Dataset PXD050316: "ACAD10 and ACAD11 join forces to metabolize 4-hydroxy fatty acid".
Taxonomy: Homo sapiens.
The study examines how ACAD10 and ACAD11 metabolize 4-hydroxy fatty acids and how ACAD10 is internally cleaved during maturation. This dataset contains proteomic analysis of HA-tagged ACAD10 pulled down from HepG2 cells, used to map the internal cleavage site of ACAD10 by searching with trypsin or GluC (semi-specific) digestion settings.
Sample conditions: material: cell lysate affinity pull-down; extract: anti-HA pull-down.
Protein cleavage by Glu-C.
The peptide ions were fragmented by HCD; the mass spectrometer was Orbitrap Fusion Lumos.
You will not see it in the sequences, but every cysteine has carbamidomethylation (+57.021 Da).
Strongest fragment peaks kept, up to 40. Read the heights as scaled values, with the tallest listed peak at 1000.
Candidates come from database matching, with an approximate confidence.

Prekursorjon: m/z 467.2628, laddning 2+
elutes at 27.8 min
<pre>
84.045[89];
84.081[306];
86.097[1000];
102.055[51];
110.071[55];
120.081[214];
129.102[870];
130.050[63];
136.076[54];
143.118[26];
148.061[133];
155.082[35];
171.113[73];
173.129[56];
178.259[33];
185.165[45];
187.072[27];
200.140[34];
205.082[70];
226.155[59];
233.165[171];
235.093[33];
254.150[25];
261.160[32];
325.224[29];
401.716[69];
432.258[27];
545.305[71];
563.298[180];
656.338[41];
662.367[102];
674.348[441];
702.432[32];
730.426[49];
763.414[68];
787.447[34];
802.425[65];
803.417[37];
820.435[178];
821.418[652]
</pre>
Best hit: LGTVMRSLG 0.99
Modifications: none
Calculated mass: 932.5113 Da
Error: -0.3 ppm
Bonds covered: 5 of 8
Measured neutral mass: 932.511 Da
Termini: one end was not made by the enzyme
Ions assigned:
mz,ion
432.258,y(4)
563.298,y(5) +M
662.367,y(6) +V
763.414,y(7) +T
820.435,y(8) +G
171.113,b(2) +LG
802.425,y(8)-H2O
803.417,y(8)-NH3
401.716,y(8)-H2O^2+
254.150,b(3)-H2O
143.118,a(2)
86.097,Imm-L/I